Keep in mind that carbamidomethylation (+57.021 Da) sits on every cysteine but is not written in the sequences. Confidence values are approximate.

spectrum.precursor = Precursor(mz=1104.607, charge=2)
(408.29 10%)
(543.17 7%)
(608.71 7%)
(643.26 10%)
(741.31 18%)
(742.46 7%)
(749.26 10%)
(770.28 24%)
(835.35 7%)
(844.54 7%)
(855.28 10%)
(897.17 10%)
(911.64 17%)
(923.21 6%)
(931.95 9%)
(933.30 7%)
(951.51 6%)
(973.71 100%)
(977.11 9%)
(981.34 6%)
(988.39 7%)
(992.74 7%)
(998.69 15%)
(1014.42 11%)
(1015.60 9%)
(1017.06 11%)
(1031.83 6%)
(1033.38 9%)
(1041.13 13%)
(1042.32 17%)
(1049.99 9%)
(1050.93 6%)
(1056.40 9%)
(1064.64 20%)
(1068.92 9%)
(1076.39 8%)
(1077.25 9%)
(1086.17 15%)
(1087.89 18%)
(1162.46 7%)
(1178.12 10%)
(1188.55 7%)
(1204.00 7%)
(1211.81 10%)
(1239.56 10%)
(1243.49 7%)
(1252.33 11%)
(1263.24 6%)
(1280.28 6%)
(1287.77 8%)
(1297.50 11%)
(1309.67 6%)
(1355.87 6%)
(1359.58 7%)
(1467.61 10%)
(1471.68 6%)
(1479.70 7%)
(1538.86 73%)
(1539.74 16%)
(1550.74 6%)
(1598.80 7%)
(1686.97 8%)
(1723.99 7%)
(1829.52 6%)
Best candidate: YVPYFPSGSLVSGLPAAILTR (90%)
Mods: none | Chemical formula: C105H162N24O28 | Intensity explained: 39% | Protein: Proteasome assembly chaperone 1 (KP509_33G013300, A0A8T2QN92) | Protein positions: 211-231 | Neutral mass: 2207.199 Da
Interpreted peaks: {"741.31": "y(7)", "911.64": "y(9)", "998.69": "y(10)", "1538.86": "y(16)", "770.28": "y(16)++", "973.71": "y(19)++", "1297.50": "b(12)", "1467.61": "b(14)", "749.26": "b(6)-H2O", "742.46": "y(7) isotope", "1539.74": "y(16) isotope"}

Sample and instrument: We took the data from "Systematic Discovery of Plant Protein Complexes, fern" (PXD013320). Species: Ceratopteris richardii. Experimental condition: run type: fraction series; material: frond extract; extract: native extract, size exclusion chromatography. Proteolysis was carried out with trypsin. The spectra were recorded on Orbitrap Fusion. Low-resolution MS/MS; allow 0.5 m/z on fragment masses.